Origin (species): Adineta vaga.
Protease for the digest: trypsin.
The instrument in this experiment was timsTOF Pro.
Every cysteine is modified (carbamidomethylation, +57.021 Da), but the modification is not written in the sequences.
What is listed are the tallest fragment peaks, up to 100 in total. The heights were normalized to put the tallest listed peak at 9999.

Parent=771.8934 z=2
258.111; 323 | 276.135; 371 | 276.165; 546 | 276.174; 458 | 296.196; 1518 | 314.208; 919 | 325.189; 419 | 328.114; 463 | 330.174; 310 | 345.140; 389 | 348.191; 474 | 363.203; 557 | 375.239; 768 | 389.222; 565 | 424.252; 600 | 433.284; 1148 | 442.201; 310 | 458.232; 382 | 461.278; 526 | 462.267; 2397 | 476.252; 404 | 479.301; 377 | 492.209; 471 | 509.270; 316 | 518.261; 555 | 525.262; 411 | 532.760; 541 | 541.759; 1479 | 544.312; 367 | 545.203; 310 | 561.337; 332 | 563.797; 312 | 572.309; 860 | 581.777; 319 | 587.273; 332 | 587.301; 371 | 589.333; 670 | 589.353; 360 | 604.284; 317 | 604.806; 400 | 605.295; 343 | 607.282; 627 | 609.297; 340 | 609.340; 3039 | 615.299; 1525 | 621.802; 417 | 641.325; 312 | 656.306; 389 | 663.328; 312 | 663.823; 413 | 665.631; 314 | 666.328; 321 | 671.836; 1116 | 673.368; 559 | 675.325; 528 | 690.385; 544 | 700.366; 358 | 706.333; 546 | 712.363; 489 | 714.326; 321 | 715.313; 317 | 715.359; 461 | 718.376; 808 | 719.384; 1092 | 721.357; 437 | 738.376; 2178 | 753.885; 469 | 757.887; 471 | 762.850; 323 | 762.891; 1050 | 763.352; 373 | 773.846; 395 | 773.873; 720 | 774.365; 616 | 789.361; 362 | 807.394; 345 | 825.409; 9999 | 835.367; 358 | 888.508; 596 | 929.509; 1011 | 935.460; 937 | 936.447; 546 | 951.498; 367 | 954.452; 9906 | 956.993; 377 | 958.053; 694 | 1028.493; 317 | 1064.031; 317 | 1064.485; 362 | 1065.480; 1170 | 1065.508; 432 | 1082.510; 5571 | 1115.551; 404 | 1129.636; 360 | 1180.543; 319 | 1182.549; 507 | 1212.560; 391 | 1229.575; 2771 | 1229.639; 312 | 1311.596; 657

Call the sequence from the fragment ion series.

The precursor has m/z 771.8934 and charge 2+, which gives a neutral mass of 1541.772 Da.

y ladder (C-terminus first), start = water + proton (19.018):
y2 276.165: +257.147 = possibly E + K, or R + T
y3 375.239: +99.074 = V
y4 462.267: +87.028 = S
y5 609.340: +147.073 = F
y6 738.376: +129.036 = E
y7 825.409: +87.033 = S
y8 954.452: +129.043 = E
y9 1082.510: +128.058 = Q
y10 1229.575: +147.065 = F
Remaining mass between the last y ion and MH+: 313.20 = a gap of unknown composition

Reading the b ions from the N-terminus, with a proton (1.007) as the start:
b? 314.208: +313.201 = a gap of unknown composition
b? 461.278: +147.070 = F
b? 589.333: +128.055 = Q
b? 718.376: +129.043 = E

The steps fix {313.201}FQESEFSV{257.147}, where a mass stands for residues that they leave open.

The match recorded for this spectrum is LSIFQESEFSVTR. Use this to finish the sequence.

313.201 Da is LSI, whose residues add up to 313.200.
257.147 Da is TR, whose residues add up to 257.149.
The peptide's calculated mass is 1541.773 Da.

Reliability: 99%
Matched peaks:
258.111 int. QE
276.135 int. FQ
276.165 y2
296.196 b3-H2O
314.208 b3
345.140 int. QES
348.191 int. SIF
375.239 y3
433.284 a4
461.278 b4
462.267 y4
476.252 int. SIFQ
492.209 int. FQES
518.261 int. IFQE
532.760 y9-H2O²⁺
541.759 y9²⁺
561.337 a5
572.309 b5-NH3
589.333 b5
609.340 y5
615.299 y10²⁺
663.328 y11-NH3²⁺
671.836 y11²⁺
690.385 a6
700.366 b6-H2O
715.359 y12²⁺
718.376 b6
721.357 y6-NH3
738.376 y6
762.891 parent-H2O²⁺
807.394 y7-H2O
825.409 y7
936.447 y8-H2O
954.452 y8
1064.485 b9-NH3
1065.480 y9-NH3
1082.510 y9
1212.560 y10-NH3
1229.575 y10